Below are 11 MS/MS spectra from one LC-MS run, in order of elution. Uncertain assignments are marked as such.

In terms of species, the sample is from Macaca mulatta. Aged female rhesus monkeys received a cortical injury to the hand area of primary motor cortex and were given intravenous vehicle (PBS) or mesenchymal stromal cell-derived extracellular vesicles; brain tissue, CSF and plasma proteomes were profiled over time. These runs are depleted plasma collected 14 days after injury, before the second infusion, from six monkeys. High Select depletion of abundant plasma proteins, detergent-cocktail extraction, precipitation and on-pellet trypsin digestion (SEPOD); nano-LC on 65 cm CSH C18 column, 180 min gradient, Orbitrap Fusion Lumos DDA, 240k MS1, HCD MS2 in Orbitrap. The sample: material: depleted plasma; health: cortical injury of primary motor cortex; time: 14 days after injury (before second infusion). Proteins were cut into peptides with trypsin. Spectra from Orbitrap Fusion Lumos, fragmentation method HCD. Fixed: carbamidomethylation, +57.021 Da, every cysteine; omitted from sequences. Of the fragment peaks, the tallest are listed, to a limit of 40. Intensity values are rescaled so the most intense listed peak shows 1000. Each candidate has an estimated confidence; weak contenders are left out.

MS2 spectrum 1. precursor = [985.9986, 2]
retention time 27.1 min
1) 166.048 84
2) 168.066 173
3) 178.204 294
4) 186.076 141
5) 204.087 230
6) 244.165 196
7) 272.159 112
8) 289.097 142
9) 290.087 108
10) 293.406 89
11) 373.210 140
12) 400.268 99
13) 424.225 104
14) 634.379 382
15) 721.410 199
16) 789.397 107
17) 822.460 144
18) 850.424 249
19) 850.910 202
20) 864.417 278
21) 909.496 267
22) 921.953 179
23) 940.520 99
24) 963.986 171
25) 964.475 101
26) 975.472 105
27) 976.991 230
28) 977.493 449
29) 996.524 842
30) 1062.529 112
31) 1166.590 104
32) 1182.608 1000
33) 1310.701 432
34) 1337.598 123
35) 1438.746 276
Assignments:
ion	m/z
y2	244.165
b3	272.159
CQ internal	289.097
b4	373.210
y3	400.268
y5	634.379
y6	721.410
b7	789.397
y7	822.460
y14++	850.424
b15++	864.417
y8	909.496
b8	975.472
p-H2O++	976.991
p-NH3++	977.493
y9	996.524
y10	1182.608
y11	1310.701
b12	1337.598
y12	1438.746
ID: TGITCQKWSSTSPHRPK [high]
Calculated mass: 1969.9792 Da
Precursor error: +1.7 ppm
Cleavages seen: 12 of 16

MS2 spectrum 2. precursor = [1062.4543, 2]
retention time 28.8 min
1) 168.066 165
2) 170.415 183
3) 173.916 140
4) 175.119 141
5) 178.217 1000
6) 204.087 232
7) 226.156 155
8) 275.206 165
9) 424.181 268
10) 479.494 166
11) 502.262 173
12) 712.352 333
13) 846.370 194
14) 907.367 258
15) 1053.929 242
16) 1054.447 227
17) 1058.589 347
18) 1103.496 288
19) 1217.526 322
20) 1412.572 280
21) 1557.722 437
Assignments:
ion	m/z
PK internal	226.156
y2	275.206
y5	712.352
b7	907.367
p-NH3++	1053.929
y8	1103.496
y9	1217.526
b11	1412.572
y12	1557.722
ID: YENCPKDNPMYYCNKK [fairly high]
Calculated mass: 2122.8911 Da
Precursor error: +1.4 ppm
Cleavages seen: 5 of 15

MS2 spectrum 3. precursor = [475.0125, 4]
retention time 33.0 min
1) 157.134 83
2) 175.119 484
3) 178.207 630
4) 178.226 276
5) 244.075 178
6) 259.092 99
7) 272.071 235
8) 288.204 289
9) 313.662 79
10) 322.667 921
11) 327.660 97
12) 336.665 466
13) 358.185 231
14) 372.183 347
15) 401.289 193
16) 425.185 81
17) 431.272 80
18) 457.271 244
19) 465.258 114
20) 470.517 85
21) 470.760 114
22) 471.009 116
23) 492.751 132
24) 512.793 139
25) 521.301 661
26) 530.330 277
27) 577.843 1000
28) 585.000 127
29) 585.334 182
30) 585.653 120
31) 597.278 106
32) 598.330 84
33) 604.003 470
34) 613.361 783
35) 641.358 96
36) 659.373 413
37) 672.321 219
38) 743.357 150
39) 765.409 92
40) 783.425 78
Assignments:
ion	m/z
y1	175.119
y2	288.204
b6-H2O++	327.660
b6++	336.665
b7++	372.183
y7++	457.271
p-H2O++++	470.517
p-NH3++++	470.760
p-NH3++++ isotope	471.009
b9++	492.751
y8-NH3++	512.793
y8++	521.301
y9++	577.843
y14+++	585.000
y14+++ isotope	585.334
y15+++	604.003
y10++	613.361
b6	672.321
b7	743.357
y6-NH3	783.425
ID: SGFRSHALQLNNRQIR [high]
Calculated mass: 1896.0191 Da
Precursor error: +1.0 ppm
Cleavages seen: 8 of 15

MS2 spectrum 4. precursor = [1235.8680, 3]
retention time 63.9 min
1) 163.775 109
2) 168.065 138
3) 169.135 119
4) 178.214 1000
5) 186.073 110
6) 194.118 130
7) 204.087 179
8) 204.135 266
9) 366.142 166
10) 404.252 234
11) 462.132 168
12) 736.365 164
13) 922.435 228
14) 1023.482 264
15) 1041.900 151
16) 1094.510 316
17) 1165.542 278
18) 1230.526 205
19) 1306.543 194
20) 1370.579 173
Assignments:
ion	m/z
y4-NH3++	194.118
y2	204.135
y4	404.252
b4	462.132
y7	736.365
y9	922.435
y10	1023.482
y11	1094.510
y12	1165.542
b23++	1306.543
ID: EGDCPVQSGKTWQDCDYKDAAEAATGECTATVGK [low]

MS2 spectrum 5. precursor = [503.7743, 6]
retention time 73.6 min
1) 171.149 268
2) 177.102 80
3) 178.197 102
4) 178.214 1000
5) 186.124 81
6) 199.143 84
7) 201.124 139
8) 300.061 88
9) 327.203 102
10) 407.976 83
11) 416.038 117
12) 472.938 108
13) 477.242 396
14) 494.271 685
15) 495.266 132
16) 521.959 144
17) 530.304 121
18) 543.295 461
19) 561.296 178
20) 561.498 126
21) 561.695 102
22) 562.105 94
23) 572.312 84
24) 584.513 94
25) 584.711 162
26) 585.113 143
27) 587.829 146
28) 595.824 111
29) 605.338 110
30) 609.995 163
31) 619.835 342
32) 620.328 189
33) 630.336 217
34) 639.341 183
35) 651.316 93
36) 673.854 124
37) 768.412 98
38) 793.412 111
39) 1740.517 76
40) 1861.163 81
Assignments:
ion	m/z
a2	171.149
GK internal	186.124
b2	199.143
SL internal	201.124
b3	327.203
y5	477.242
y14+++	494.271
b10++	530.304
y15+++	543.295
b11++	595.824
y6	605.338
y17+++	609.995
y11++	619.835
b12-H2O++	630.336
b12++	639.341
y7	768.412
ID: VVQGKEPAHLMSLFGGKPM[+15.9949]IIYKGGTSR [fairly high]
Calculated mass: 3016.5991 Da
Precursor error: +1.0 ppm
Cleavages seen: 11 of 27

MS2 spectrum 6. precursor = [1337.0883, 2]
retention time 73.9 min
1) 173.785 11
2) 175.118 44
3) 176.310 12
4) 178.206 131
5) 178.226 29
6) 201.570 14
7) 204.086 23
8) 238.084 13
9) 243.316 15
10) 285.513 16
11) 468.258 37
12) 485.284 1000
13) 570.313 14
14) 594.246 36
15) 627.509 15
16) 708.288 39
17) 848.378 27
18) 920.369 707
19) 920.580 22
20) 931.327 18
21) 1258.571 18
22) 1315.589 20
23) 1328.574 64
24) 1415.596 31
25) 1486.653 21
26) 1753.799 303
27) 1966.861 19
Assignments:
ion	m/z
y1	175.118
y4-NH3	468.258
y4	485.284
b4	594.246
b5	708.288
b7	920.369
b11	1258.571
p-NH3++	1328.574
y11	1415.596
y12	1486.653
y15	1753.799
ID: NYCRNPDPVAAPYCYTMDPNVR [fairly high]
Calculated mass: 2672.1570 Da
Precursor error: +1.9 ppm
Cleavages seen: 7 of 21

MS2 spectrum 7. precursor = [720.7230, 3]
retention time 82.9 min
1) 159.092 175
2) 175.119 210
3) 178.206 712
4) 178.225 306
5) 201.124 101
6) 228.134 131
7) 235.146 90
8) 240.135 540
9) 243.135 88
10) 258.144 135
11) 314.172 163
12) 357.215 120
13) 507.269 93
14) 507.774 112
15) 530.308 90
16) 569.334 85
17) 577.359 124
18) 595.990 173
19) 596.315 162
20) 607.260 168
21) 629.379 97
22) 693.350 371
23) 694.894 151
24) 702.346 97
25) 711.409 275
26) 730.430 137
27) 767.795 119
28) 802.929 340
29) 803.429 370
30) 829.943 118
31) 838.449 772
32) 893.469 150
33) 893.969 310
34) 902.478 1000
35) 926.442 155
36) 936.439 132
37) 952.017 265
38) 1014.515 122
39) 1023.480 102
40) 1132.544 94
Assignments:
ion	m/z
y1	175.119
SL internal	201.124
VQ internal	228.134
b3-H2O	240.135
b3	258.144
b4	357.215
y4	577.359
y12++	694.894
y14++	802.929
y14++ isotope	803.429
y15-NH3++	829.943
y15++	838.449
y16-H2O++	893.469
y16-NH3++	893.969
y16++	902.478
y17++	952.017
ID: GSLVQASEANLQAAKDFVRR [fairly high]
Calculated mass: 2159.1447 Da
Precursor error: +1.1 ppm
Cleavages seen: 7 of 19

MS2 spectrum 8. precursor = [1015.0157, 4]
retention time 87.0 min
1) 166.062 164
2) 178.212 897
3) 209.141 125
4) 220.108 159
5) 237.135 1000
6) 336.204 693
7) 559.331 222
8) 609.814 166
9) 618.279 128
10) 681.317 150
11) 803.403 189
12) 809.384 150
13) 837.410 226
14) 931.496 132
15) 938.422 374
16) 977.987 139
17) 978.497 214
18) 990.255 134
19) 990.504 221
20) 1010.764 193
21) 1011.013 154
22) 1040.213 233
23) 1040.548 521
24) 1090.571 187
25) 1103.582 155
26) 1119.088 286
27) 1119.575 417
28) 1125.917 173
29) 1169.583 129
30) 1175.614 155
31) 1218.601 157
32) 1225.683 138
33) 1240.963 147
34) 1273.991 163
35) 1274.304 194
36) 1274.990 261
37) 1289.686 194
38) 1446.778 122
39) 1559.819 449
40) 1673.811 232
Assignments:
ion	m/z
a2	209.141
b2	237.135
b3	336.204
y5	559.331
y11++	609.814
b12++	618.279
b6	681.317
y7	803.403
b8	809.384
y16++	837.410
y8	931.496
b9	938.422
y19++	977.987
y19++ isotope	978.497
y30+++	1040.213
y30+++ isotope	1040.548
y21++	1090.571
y10	1103.582
y22++	1119.088
y33+++	1125.917
y23++	1175.614
y11	1218.601
y36+++	1240.963
y37+++	1273.991
y28++	1446.778
y30++	1559.819
y16	1673.811
ID: VHVSEEGAEPEAMLQVLGPKPALPAGTEDTAKEDAANRK selected as M+1 [fairly high]; or VHVSEEGAEPEAMLEVLGPKPALPAGTEDTAKEDAANRK [very low]
The evidence is split between these peptides.
Calculated mass: 4055.0270 Da
Cleavages seen: 17 of 38

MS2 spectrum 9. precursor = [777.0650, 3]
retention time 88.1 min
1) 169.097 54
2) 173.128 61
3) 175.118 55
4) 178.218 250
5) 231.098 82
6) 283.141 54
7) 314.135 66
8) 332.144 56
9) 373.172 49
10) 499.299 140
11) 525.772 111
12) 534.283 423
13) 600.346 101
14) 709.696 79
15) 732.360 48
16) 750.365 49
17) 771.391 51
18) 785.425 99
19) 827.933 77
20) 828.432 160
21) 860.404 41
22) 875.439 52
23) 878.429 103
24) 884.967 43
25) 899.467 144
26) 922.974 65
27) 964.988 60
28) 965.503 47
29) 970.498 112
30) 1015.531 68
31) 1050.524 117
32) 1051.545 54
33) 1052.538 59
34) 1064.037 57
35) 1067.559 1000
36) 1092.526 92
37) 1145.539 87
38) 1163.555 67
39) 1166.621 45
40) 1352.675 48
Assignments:
ion	m/z
PA internal	169.097
y1	175.118
b2	231.098
PAN internal	283.141
b3-H2O	314.135
b3	332.144
y4	499.299
y10-NH3++	525.772
y10++	534.283
y5	600.346
b7-H2O	732.360
b7	750.365
p-NH3+++	771.391
y7	785.425
b8-H2O	860.404
b8	878.429
y8	899.467
y9	970.498
y10-NH3	1050.524
y10	1067.559
b10	1092.526
b11-H2O	1145.539
b11	1163.555
y11	1166.621
y13	1352.675
ID: TETITGFQVDAVPANGQTPVQR [high]
Calculated mass: 2328.1710 Da
Precursor error: +0.9 ppm
Cleavages seen: 14 of 21

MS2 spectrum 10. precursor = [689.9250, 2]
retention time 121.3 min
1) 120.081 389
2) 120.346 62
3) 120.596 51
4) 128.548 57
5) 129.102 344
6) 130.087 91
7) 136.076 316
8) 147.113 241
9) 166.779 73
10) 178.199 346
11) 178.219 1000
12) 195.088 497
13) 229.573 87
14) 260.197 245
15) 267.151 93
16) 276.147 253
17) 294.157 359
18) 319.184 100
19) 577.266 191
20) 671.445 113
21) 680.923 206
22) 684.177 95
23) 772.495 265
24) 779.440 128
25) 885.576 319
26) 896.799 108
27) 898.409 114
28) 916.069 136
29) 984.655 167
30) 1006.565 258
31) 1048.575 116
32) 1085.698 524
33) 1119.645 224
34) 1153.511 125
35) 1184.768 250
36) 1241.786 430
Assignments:
ion	m/z
y1-H2O	129.102
y1-NH3	130.087
y1	147.113
b2	195.088
y2	260.197
b3-H2O	276.147
b3	294.157
y7	671.445
p-H2O++	680.923
y8	772.495
b8	779.440
y9	885.576
y10	984.655
b11	1006.565
y11	1085.698
b12	1119.645
y12	1184.768
y13	1241.786
ID: HGVTVLTALGGILK [high]
Calculated mass: 1377.8344 Da
Precursor error: +0.8 ppm
Cleavages seen: 11 of 13

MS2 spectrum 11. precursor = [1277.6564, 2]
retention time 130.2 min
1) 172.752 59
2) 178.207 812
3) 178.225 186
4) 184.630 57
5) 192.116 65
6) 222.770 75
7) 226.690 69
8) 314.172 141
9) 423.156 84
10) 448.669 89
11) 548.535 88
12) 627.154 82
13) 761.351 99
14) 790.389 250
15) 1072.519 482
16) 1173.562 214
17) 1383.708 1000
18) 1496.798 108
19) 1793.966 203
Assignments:
ion	m/z
b3	314.172
b7	761.351
y7	790.389
y10	1072.519
y11	1173.562
y13	1383.708
y14	1496.798
y17	1793.966
ID: DVVMTQSPLSLPITPGQPASISCR [fairly high]
Calculated mass: 2553.2931 Da
Precursor error: +2.0 ppm
Cleavages seen: 7 of 23